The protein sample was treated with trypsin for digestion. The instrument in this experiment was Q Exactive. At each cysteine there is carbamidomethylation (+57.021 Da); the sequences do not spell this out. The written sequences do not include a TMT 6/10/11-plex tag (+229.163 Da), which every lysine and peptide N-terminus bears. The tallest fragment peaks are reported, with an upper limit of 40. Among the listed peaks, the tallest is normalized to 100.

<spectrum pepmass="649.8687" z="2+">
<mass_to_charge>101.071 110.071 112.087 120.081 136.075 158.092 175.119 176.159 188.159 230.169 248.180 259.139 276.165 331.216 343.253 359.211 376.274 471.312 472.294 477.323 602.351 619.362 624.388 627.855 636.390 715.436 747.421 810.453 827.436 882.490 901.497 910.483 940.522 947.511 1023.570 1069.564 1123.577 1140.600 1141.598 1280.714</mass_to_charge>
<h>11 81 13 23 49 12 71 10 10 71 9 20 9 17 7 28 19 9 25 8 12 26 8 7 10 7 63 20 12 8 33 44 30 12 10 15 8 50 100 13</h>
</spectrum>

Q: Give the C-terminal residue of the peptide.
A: Arginine, written R.

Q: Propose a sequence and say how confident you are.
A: ELFQYITR [99%]

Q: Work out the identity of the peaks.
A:
101.071: Q immonium
112.087: R-NH3 immonium
120.081: F immonium
136.075: Y immonium
158.092: y1-NH3
175.119: y1
230.169: cleaved tag
259.139: y2-NH3
276.165: y2
331.216: a1
359.211: b1
472.294: b2
619.362: b3
747.421: b4
827.436: y6
882.490: a5
910.483: b5
940.522: y7
1023.570: b6

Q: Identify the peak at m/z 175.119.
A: The ion observed at m/z 175.119 is y1. It represents the last residue (R), charge 1+.